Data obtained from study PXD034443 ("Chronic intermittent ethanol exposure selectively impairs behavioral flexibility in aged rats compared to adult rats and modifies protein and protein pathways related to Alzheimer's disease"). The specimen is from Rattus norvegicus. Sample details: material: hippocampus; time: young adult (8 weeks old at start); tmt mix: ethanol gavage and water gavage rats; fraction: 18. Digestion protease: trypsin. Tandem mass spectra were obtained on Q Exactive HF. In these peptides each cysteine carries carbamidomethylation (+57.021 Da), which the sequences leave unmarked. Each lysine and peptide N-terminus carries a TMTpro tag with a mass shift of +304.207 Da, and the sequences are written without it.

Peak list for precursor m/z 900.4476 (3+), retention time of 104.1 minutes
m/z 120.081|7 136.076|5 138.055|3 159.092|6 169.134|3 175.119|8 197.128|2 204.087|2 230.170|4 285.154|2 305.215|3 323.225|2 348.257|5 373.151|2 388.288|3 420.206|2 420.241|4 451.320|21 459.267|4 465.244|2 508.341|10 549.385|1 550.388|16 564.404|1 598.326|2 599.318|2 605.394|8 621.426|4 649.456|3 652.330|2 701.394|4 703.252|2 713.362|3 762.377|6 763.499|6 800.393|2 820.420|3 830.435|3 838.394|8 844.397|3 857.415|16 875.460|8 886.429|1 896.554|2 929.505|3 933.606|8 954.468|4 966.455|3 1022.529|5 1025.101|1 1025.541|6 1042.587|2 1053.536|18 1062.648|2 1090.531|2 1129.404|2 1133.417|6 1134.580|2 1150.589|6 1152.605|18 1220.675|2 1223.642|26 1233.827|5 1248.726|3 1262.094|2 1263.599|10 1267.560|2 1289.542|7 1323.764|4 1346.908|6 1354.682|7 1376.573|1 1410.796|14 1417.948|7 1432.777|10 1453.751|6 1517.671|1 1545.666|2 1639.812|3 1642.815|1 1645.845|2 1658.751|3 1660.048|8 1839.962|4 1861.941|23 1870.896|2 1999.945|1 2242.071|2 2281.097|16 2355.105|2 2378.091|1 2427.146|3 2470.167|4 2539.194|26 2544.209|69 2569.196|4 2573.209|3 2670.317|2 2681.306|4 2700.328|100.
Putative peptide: DTMADGAWDSPALLVELENAVR and a sodium ion in place of a proton (+21.982 Da), position not fixed by the fragments
Estimated confidence: 40%
Peak labels: Imm-W 159.09, y1 175.12, tag ion 305.22, b1 420.24, y4 459.27, b3 652.33, y6 701.39, y7 830.44, b5 838.39, y8 929.51, b7 966.46, y9 1042.59, b9 1289.54, y12 1323.76, b10 1376.57, y13 1410.80, y17 1861.94, b19 2355.11